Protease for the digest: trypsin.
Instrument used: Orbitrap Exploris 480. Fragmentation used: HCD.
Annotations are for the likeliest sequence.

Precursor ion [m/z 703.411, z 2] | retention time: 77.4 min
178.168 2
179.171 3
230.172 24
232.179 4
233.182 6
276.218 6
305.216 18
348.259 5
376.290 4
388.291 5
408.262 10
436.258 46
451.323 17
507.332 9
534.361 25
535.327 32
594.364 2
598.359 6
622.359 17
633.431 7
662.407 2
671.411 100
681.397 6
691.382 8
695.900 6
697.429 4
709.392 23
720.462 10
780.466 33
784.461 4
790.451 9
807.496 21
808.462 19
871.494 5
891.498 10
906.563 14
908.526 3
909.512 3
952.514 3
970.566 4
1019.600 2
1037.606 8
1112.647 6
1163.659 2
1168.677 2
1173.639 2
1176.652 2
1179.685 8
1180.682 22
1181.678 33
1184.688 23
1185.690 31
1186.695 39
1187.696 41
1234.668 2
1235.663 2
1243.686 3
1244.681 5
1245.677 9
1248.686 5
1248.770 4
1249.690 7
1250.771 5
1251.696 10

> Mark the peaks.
[(451.323, "y1"), (598.359, "y2"), (697.429, "y3"), (784.461, "y4"), (871.494, "y5"), (970.566, "y6"), (436.258, "b1"), (535.327, "b2"), (622.359, "b3"), (709.392, "b4"), (808.462, "b5"), (534.361, "y2-CH4SO"), (633.431, "y3-CH4SO"), (720.462, "y4-CH4SO"), (807.496, "y5-CH4SO"), (906.563, "y6-CH4SO"), (691.382, "b4-H2O"), (790.451, "b5-H2O"), (891.498, "b6-CH4SO"), (408.262, "a1"), (507.332, "a2"), (594.364, "a3"), (681.397, "a4"), (780.466, "a5"), (671.411, "p-CH4SO++"), (305.216, "intact tag")]

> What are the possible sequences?
(tmtpro)-MVSSVM(ox)K(tmtpro) (prob. 99%)

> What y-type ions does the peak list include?
y1, y2, y3, y4, y5 and y6.